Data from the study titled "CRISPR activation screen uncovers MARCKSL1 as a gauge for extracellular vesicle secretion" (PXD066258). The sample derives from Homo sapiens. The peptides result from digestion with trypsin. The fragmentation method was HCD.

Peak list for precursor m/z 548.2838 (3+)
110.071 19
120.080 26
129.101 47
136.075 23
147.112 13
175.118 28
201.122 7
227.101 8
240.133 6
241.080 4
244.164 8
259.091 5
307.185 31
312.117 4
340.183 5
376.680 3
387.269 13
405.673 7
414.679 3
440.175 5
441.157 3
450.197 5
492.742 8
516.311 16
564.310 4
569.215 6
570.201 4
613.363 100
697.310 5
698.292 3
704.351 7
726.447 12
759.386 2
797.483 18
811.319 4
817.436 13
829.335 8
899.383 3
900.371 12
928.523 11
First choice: QAEEEKMALPELVR, probability 99%
Mods: none; Calculated mass: 1641.8396 Da; Share of listed intensity explained: 61%; Bonds covered: 7 of 13; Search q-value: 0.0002; Protein's organism: Homo sapiens
Peaks accounted for: 175.118 y1; 227.101 int. PE; 241.080 int. EE-H2O; 259.091 int. EE; 307.185 y5++; 312.117 b3-NH3; 340.183 int. LPE; 387.269 y3; 414.679 b7-H2O++; 440.175 b4-H2O; 441.157 b4-NH3; 450.197 b8-H2O++; 516.311 y4; 569.215 b5-H2O; 570.201 b5-NH3; 613.363 y5; 697.310 b6-H2O; 698.292 b6-NH3; 726.447 y6; 797.483 y7; 829.335 b7-NH3; 899.383 b8-H2O; 900.371 b8-NH3; 928.523 y8